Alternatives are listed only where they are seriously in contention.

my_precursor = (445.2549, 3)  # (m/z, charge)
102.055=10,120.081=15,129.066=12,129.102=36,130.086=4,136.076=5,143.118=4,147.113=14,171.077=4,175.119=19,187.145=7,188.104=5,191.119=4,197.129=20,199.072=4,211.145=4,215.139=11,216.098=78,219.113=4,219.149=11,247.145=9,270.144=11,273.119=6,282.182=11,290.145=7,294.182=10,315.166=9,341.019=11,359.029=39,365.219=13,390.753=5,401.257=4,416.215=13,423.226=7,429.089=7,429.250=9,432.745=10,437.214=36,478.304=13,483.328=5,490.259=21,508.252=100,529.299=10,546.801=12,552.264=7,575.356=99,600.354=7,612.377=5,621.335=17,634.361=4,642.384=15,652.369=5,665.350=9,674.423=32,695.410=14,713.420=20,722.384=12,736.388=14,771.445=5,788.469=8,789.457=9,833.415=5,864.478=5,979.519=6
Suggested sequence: LKAGIETIAFDR (firm)
Formula: C60H100N16O18; Calculated monoisotopic mass: 1332.7402 Da; Mass error: +2.0 ppm; Explained intensity: 29%; Protein match: Large ribosomal subunit protein uL18 (rplR, F0RF08); Position in protein: 83-94; Protein's organism: Cellulophaga lytica; Measured neutral mass: 1332.743 Da; Specificity: one end was not made by the enzyme; Stretches of unproven order: L1-I5
Peak labels:
E immonium	102.055
F immonium	120.081
y1	175.119
y3^2+	219.113
y2-NH3	273.119
y2	290.145
y3	437.214
b5	483.328
y4	508.252
b6	612.377
y5	621.335
b7-H2O	695.410
b7	713.420
y6	722.384
y7-H2O	833.415

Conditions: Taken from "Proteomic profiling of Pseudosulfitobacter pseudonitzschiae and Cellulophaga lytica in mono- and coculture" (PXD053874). The study covers Cellulophaga lytica and Pseudosulfitobacter pseudonitzschiae. Sample details: material: cells from agar colonies; medium: RMAR agar (1.2% agar). Enzyme: trypsin. These are HCD spectra acquired on Orbitrap Exploris 480.